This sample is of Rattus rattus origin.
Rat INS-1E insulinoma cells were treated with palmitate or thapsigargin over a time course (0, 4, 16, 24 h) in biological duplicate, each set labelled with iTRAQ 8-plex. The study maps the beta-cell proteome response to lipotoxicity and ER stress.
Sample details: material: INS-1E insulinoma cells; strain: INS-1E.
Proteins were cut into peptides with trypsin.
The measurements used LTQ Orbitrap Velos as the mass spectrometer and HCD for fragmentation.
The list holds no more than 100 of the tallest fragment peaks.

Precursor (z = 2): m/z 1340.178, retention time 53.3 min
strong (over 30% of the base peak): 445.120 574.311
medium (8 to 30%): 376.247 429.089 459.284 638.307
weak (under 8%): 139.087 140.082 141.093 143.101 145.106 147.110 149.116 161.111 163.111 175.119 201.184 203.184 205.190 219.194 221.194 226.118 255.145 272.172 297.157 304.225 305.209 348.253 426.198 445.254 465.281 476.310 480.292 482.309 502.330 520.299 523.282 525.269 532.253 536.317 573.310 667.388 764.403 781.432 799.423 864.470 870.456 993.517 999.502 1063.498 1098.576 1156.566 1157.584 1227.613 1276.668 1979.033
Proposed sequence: (+304.21)-AM(+15.99)DPQAEVLLAYEM(+15.99)NGQPLPR - 0.90
Intensity explained: 50%
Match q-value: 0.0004
Measured neutral mass: 2678.341 Da
Stretches of unproven order: P4-E7, V8-M14, G16-Q17, P18-L19
Peak assignments: 175.119 [y1], 272.172 [y2], 482.309 [y4], 667.388 [y6], 781.432 [y7], 376.247 [b1], 523.282 [b2], 638.307 [b3], 1063.498 [b7], 255.145 [y2-NH3], 465.281 [y4-NH3], 764.403 [y7-NH3], 864.470 [y8-CH4SO], 993.517 [y9-CH4SO], 1156.566 [y10-CH4SO], 1227.613 [y11-CH4SO], 459.284 [b2-CH4SO], 574.311 [b3-CH4SO], 799.423 [b5-CH4SO], 870.456 [b6-CH4SO], 999.502 [b7-CH4SO], 1098.576 [b8-CH4SO], 348.253 [a1], 297.157 [int. PQA], 426.198 [int. PQAE], 525.269 [int. PQAEV], 305.209 [cleaved tag], 1157.584 [y10-CH4SO isotope]